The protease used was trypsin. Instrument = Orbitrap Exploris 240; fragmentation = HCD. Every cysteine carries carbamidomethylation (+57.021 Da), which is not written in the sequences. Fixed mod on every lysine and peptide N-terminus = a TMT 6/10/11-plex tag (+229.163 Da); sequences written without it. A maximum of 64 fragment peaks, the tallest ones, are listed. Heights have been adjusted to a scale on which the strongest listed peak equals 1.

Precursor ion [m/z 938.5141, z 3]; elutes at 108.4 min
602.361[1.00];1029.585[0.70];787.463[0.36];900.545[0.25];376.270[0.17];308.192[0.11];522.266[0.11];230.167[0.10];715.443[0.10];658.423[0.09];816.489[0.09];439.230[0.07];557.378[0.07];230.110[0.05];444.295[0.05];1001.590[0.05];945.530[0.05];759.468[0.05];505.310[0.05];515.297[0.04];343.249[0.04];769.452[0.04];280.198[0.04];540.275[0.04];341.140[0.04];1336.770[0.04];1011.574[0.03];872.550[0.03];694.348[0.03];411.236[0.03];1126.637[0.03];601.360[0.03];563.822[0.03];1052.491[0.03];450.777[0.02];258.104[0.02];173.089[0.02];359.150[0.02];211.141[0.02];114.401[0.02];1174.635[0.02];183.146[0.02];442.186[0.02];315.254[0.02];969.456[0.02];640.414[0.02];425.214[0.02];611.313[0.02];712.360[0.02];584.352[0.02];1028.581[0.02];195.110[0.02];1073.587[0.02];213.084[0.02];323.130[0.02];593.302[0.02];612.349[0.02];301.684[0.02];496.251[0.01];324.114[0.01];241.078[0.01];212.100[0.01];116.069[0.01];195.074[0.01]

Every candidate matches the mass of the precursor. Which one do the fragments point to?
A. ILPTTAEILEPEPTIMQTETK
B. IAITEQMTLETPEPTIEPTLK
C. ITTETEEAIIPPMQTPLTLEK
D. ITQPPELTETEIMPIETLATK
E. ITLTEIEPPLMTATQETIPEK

Result: E, ITLTEIEPPLMTATQETIPEK.

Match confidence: 99%
Identified fragments: 173.089 internal TA; 183.146 internal PL-CO; 195.110 internal PP; 211.141 internal PL; 212.100 internal TQ-H2O; 230.110 internal TQ; 230.167 tag ion; 258.104 internal QE; 301.684 y3²⁺; 308.192 internal PPL; 315.254 a1; 341.140 internal TQE-H2O; 343.249 b1; 359.150 internal TQE; 376.270 y1; 439.230 internal PPLM; 444.295 b2; 505.310 y2; 540.275 internal PPLMT; 557.378 b3; 584.352 y3-H2O; 602.361 y3; 611.313 internal PPLMTA; 640.414 b4-H2O; 658.423 b4; 715.443 y4; 759.468 a5; 769.452 b5-H2O; 787.463 b5; 816.489 y5; 872.550 a6; 900.545 b6; 945.530 y6; 1001.590 a7; 1011.574 b7-H2O; 1029.585 b7; 1073.587 y7; 1126.637 b8; 1174.635 y8; 1336.770 b10